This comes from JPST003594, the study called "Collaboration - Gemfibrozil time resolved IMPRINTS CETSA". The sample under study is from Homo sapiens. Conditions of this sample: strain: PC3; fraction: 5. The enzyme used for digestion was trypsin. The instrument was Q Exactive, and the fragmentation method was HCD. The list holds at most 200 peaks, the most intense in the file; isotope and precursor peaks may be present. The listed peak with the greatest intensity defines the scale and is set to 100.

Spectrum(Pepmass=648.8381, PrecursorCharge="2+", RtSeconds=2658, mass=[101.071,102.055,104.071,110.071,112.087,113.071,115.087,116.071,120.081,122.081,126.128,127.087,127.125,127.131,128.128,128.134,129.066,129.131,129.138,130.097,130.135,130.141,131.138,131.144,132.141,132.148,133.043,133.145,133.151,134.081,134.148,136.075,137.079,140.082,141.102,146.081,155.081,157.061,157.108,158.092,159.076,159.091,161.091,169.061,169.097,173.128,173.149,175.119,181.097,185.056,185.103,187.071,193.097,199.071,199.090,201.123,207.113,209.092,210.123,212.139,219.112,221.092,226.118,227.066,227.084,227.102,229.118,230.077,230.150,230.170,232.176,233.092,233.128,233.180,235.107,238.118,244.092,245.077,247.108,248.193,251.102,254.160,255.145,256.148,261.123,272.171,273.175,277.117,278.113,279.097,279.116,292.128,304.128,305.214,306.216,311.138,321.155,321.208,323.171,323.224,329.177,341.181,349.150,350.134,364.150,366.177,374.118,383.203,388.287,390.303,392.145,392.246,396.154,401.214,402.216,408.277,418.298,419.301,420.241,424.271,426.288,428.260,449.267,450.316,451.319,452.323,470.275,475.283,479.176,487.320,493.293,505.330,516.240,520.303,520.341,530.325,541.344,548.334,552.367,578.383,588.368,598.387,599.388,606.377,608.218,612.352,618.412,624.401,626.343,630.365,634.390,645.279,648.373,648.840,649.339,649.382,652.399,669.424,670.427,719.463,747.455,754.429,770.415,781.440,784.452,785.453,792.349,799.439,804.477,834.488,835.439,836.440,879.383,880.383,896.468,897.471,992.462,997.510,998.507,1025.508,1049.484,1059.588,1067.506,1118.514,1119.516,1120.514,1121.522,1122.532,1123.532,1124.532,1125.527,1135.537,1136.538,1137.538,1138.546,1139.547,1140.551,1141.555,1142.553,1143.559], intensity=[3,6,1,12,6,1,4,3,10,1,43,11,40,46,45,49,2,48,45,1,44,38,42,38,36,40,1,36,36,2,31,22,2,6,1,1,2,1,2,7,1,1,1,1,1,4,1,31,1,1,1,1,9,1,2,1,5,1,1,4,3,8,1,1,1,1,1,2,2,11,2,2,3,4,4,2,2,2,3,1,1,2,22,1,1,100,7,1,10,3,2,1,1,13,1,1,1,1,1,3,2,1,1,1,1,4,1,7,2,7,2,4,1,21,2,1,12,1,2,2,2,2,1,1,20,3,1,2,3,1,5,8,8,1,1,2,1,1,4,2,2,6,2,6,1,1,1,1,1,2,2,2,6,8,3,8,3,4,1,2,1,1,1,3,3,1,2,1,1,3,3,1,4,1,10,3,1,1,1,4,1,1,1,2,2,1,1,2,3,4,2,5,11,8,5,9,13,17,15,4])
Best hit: (tmtpro)-ISFEDEPR
Confidence: high, 99%
Formula: C51[13C]7H90N12[15N]2O19
Bond coverage: 7 of 7
Protein match: Sodium bicarbonate cotransporter 3 (SLC4A7, Q9Y6M7)
Protein positions: 1197-1204
Protein's organism: Homo sapiens
Neutral mass: 1295.662 Da
Stretches of unproven order: none
Interpreted peaks: y1 = 175.119; y2 = 272.171; y3 = 401.214; y4 = 516.240; y5 = 645.279; y6 = 792.349; y7 = 879.383; b1 = 418.298; b2 = 505.330; b3 = 652.399; b4 = 781.440; b5 = 896.468; b6 = 1025.508; y1-H2O = 157.108; y1-NH3 = 158.092; y2-H2O = 254.160; y2-NH3 = 255.145; y3-H2O = 383.203; b2-H2O = 487.320; b3-H2O = 634.390; a1 = 390.303; a3 = 624.401; a6 = 997.510; p++ = 648.840; internal SF-CO = 207.113; internal EP-H2O = 209.092; internal ED-H2O = 227.066; internal EP = 227.102; internal SF = 235.107; internal ED = 245.077; internal FE = 277.117; internal SFE = 364.150; internal EDE = 374.118; internal FED = 392.145; internal SFED = 479.176; imm(E) = 102.055; imm(R-NH3) = 112.087; imm(F) = 120.081; cleaved tag = 305.214; reporter ion = 126.128; reporter ion = 127.125; reporter ion = 127.131; reporter ion = 128.128; reporter ion = 128.134; reporter ion = 129.131; reporter ion = 129.138; reporter ion = 130.135; reporter ion = 130.141; reporter ion = 131.138; reporter ion = 131.144; reporter ion = 132.141; reporter ion = 132.148; reporter ion = 133.145; reporter ion = 133.151; reporter ion = 134.148; y2-NH3 isotope = 256.148; y2 isotope = 273.175; cleaved tag isotope = 306.216; y3 isotope = 402.216; b1 isotope = 419.301; p++ isotope = 649.339; y7 isotope = 880.383; b5 isotope = 897.471; a6 isotope = 998.507